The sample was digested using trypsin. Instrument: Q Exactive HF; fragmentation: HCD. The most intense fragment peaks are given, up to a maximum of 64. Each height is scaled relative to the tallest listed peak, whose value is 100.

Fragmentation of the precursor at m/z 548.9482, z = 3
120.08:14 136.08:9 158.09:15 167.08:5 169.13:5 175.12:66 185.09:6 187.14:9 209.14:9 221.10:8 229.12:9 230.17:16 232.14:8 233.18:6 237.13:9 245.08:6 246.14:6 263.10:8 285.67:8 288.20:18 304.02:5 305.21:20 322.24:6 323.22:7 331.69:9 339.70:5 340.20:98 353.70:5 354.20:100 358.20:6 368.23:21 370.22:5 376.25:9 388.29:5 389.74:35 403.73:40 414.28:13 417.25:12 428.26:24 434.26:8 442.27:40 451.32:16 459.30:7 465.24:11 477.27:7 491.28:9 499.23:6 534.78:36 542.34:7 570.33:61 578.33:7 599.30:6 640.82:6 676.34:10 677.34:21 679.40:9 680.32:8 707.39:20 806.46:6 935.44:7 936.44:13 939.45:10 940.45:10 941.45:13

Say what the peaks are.
* 354.20 = b3++
* 570.33 = b2
* 442.27 = b1
* 403.73 = b4++
* 534.78 = b6++
* 305.21 = tag ion
* 707.39 = b3
* 120.08 = immonium F
* 414.28 = a1
* 229.12 = y2-NH3
* 679.40 = a3
* 285.67 = b2++
* 542.34 = a2
* 477.27 = b5++
* 246.14 = y2
* 599.30 = b7++
* 806.46 = b4
* 499.23 = internal HVFD
* 640.82 = b8-H2O++

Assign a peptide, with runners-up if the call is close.
(tmtpro)-HQHVFDETTLN
Posterior probability: 0.99
Also possible: none close

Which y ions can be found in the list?
y2.